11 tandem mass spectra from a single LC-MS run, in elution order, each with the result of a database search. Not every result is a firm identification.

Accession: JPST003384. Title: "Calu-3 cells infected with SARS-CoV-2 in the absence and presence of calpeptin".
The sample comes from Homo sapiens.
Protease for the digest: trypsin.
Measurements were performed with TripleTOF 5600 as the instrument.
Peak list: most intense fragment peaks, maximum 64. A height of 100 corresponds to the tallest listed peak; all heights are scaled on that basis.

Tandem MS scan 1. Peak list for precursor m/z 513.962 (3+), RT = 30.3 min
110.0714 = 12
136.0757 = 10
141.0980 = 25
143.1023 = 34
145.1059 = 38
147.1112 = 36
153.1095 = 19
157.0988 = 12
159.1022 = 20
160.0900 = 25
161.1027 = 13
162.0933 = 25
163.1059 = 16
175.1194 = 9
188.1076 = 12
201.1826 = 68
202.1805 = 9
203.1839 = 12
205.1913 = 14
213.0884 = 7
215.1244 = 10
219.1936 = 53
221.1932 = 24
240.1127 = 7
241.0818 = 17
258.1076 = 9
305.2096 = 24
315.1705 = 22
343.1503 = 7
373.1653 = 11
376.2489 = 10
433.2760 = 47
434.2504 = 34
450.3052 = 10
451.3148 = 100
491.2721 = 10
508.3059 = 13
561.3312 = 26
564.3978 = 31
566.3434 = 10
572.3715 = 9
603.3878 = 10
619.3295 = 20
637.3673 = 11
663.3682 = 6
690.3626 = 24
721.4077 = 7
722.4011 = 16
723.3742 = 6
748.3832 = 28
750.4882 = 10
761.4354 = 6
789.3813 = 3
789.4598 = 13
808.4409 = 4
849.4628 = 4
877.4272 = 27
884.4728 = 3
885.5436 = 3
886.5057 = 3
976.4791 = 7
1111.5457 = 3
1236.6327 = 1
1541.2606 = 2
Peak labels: 451.3148 = y1 +K(itraq8) | 564.3978 = y2 +L | 434.2504 = b1 +(itraq8)-E | 491.2721 = b2 +G | 619.3295 = b3 +Q | 976.4791 = b6 +EEV | 305.2096 = tag ion
What it could be: {"(itraq8)-EGQEEVLK(itraq8)": "90%"}
Bonds covered: 5 of 7
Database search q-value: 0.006

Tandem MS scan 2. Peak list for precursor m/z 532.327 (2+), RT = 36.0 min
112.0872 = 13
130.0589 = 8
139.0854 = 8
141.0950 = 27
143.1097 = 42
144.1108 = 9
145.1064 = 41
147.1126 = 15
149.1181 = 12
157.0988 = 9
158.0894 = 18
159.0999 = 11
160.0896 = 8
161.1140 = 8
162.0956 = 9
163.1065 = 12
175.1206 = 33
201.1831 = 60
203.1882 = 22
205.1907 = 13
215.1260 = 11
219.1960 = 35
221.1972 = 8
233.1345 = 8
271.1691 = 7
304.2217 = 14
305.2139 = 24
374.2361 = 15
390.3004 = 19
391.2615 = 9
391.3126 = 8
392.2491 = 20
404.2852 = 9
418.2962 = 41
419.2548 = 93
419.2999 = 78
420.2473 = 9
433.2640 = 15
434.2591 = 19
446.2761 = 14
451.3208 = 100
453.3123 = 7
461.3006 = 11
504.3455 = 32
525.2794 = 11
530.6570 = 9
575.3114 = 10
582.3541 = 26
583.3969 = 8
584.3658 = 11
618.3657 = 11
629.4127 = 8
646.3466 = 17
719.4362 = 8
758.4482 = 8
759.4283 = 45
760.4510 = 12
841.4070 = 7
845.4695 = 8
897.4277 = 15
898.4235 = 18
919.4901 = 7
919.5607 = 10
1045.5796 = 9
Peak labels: 175.1206 = y1 +R | 446.2761 = y4 +TLG | 575.3114 = y5 +E | 646.3466 = y6 +A | 418.2962 = b1 +(itraq8)-L | 618.3657 = b3 +AE | 719.4362 = b4 +T | 158.0894 = y1-NH3 | 215.1260 = y4-NH3 2+ | 390.3004 = a1 | 112.0872 = imm R-NH3 | 305.2139 = tag ion
What it could be: {"(itraq8)-LAETLGR": "50%", "(itraq8)-LAESLAR": "10%", "(itraq8)-LAELTGR": "10%"}

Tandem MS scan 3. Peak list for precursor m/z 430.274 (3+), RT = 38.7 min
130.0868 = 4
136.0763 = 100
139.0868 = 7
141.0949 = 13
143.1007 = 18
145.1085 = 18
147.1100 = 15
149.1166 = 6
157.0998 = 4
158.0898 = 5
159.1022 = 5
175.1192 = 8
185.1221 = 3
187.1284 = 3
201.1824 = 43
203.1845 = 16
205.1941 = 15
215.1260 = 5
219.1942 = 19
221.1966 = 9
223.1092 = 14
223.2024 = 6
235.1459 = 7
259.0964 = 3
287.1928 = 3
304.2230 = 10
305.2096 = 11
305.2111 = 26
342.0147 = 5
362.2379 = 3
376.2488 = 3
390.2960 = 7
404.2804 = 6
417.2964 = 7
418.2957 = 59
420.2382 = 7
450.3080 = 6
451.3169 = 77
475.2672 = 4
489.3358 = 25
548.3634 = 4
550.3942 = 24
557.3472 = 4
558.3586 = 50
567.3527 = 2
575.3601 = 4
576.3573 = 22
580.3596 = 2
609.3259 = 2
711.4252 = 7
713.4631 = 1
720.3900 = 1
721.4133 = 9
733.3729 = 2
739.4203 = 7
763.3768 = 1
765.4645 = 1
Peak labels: none
What it could be: not identified

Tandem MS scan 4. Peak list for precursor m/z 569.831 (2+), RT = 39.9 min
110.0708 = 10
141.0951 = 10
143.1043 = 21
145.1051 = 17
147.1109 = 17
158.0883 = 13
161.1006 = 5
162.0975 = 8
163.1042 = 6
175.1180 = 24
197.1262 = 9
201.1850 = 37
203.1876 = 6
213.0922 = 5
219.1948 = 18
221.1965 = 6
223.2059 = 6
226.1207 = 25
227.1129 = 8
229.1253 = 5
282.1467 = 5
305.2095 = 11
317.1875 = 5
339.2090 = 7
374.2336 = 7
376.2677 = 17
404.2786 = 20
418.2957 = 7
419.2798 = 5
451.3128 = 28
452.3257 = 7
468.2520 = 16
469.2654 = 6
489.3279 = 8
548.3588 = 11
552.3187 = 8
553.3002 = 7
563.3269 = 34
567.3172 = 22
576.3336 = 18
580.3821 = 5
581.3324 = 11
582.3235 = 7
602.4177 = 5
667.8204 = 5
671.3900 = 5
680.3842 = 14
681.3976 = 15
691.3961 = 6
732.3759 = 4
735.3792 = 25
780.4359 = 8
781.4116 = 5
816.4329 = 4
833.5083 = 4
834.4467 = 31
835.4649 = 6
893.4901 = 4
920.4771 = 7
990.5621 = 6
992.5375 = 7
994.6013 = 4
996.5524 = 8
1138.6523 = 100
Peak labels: 175.1180 = y1 +R | 563.3269 = y5 | 735.3792 = y7 +GD | 404.2786 = b1 +(itraq8)-V | 576.3336 = b3 +GD | 893.4901 = b6 +FGL | 229.1253 = y2-NH3 | 1138.6523 = precursor | 305.2095 = tag ion
What it could be: {"(itraq8)-VGDFGLAR": "40%"}

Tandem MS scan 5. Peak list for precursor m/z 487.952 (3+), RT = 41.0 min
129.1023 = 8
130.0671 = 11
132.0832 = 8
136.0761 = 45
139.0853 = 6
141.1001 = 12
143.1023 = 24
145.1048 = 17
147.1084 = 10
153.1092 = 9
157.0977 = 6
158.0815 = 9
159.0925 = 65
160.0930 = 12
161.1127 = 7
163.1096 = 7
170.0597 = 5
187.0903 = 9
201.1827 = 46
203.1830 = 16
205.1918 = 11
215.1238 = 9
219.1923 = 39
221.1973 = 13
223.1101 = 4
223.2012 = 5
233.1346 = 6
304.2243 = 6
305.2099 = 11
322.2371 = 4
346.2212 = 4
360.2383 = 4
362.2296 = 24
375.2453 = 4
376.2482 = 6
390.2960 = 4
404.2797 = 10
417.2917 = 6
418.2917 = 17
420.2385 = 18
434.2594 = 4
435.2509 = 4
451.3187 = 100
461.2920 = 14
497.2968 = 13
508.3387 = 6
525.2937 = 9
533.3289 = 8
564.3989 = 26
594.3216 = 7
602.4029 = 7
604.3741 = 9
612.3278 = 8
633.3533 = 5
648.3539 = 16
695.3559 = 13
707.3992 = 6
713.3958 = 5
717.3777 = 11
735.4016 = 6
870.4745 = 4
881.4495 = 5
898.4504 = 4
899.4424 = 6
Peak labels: 451.3187 = y1 +K(itraq8) | 564.3989 = y2 +L | 420.2385 = b1 +(itraq8)-D | 533.3289 = b2 +L | 648.3539 = b3 +D | 898.4504 = b5 +SY | 717.3777 = b4-H2O | 136.0761 = imm Y
What it could be: {"(itraq8)-DLDSYLK(itraq8)": "65%"}

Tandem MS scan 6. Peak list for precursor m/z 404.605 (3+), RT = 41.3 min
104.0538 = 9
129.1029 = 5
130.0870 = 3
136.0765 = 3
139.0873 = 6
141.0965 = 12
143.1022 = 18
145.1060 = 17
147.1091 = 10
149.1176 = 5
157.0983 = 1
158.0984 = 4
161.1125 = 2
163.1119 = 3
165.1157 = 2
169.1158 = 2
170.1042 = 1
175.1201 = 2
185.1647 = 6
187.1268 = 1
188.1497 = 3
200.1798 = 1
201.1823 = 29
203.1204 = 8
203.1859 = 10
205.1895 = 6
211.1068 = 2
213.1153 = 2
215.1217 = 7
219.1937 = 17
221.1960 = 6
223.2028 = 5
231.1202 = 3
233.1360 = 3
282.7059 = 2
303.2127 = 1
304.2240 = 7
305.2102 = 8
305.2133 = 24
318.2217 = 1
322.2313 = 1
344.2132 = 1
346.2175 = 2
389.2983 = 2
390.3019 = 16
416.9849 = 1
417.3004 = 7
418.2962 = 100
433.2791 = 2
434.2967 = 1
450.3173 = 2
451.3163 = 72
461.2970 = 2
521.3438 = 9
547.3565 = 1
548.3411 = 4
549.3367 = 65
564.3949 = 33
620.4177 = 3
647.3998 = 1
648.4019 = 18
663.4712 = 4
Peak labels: none
What it could be: not identified

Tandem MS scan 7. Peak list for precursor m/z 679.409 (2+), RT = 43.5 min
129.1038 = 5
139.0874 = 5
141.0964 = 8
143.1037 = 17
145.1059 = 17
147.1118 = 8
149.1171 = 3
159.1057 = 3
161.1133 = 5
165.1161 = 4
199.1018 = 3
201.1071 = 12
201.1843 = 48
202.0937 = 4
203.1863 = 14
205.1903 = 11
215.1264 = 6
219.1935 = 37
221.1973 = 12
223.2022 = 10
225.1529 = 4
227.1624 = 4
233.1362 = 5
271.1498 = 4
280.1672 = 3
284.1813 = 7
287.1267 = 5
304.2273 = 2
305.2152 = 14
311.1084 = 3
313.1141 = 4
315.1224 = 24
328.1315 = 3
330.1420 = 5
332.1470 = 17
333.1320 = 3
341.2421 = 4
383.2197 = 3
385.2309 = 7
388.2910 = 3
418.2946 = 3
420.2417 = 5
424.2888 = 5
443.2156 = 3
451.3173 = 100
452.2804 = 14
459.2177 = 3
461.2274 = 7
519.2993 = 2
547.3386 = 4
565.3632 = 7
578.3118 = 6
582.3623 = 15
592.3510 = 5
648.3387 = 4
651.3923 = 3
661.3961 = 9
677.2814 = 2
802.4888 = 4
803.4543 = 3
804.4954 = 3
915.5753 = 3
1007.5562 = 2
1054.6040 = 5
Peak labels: none
What it could be: unidentified

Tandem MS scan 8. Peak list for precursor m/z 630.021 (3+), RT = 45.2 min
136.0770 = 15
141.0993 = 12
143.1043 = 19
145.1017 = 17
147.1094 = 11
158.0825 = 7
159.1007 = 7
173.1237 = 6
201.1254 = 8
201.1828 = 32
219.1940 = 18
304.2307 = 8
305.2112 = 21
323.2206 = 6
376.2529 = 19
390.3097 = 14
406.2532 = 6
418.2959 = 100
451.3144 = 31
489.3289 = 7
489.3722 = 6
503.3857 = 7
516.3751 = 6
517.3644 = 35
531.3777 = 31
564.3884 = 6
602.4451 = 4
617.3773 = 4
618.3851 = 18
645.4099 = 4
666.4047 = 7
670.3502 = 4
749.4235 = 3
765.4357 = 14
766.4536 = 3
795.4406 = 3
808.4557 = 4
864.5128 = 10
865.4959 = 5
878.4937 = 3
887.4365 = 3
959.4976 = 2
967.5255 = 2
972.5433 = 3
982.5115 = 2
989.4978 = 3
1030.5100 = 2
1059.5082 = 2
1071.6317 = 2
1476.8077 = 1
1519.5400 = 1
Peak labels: 451.3144 = y1 +K(itraq8) | 666.4047 = y3 +SQ | 795.4406 = y4 +E | 376.2529 = b1 +(itraq8)-A | 489.3289 = b2 +L | 618.3851 = b3 +E | 765.4357 = b4 +F | 864.5128 = b5 +V | 878.4937 = y5-H2O | 305.2112 = tag ion
What it could be: {"(itraq8)-ALEFVQTESQK(itraq8)": "85%"}
Bonds covered: 8 of 10
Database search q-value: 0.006

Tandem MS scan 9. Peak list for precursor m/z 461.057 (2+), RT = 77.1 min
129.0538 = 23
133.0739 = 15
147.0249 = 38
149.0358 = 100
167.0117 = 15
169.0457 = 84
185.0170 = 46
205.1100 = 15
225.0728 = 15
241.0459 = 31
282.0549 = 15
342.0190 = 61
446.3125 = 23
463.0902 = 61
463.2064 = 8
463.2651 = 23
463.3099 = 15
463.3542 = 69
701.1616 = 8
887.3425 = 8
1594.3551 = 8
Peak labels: none
What it could be: no reliable match

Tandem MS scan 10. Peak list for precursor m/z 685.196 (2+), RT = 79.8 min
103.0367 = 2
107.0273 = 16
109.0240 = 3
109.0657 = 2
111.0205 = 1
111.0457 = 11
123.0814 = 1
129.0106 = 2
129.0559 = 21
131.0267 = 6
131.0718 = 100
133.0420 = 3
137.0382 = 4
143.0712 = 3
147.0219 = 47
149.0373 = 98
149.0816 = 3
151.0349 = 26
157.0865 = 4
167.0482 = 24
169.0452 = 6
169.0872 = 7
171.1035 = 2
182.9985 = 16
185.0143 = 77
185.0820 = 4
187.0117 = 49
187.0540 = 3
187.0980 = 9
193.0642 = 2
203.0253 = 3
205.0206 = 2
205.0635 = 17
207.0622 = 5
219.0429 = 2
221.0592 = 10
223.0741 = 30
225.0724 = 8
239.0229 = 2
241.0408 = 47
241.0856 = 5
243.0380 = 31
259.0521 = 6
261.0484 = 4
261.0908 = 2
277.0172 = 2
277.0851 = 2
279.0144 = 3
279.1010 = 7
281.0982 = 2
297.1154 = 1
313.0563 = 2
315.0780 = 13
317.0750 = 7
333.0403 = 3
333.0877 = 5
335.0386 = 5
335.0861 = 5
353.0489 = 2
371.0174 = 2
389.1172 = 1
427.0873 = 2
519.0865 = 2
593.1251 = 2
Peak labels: none
What it could be: unidentified

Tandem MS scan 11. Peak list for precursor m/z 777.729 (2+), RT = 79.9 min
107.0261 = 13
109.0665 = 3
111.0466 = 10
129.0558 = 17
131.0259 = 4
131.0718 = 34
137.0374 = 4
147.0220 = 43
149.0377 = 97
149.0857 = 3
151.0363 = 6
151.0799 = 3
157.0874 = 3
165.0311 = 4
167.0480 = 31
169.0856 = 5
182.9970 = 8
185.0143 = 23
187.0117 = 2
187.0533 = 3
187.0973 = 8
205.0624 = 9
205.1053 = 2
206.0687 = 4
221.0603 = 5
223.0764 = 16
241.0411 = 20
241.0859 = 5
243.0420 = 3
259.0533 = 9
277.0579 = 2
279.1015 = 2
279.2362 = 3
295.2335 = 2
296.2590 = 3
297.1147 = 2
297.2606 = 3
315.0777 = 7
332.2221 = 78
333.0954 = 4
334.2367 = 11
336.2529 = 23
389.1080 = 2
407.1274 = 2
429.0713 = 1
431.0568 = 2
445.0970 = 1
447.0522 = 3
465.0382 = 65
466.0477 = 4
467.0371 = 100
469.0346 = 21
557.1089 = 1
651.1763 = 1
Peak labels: none
What it could be: not identified